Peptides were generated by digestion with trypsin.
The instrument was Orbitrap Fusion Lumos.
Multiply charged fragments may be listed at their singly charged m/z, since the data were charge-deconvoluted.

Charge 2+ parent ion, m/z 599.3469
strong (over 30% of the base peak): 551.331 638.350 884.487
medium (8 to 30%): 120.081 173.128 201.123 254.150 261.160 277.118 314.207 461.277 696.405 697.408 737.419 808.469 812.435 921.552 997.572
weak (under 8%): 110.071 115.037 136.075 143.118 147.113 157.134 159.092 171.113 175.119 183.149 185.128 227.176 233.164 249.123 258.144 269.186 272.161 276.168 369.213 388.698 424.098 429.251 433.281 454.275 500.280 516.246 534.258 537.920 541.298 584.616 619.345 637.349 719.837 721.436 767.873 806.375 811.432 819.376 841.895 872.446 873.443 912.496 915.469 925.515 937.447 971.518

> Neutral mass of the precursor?
Using (m/z − 1.00728) × 2, the mass is 1196.679 Da.

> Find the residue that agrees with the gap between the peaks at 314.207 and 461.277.
With a residue mass of 147.068, phenylalanine (F) matches the gap of 147.070.

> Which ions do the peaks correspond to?
y1 185.128
y5 541.298
y6 638.350
y7 737.419
y7(2+) 369.213
y8 884.487
y9 997.572
b2 201.123
b3 314.207
b4 461.277
a2 173.128
a4 433.281
int IL 227.176
int LF-CO 233.164
int LF 261.160
immonium F 120.081

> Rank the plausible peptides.
* SILFVPTSAPR[Label:13C(6)15N(4)]	99%

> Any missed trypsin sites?
Zero missed sites.

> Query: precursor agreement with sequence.
The calculated m/z is 599.3469, so the error is 0.0 ppm.

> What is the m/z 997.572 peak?
The m/z 997.572 peak is y9, meaning the last 9 residues (LFVPTSAPR), charge 1+.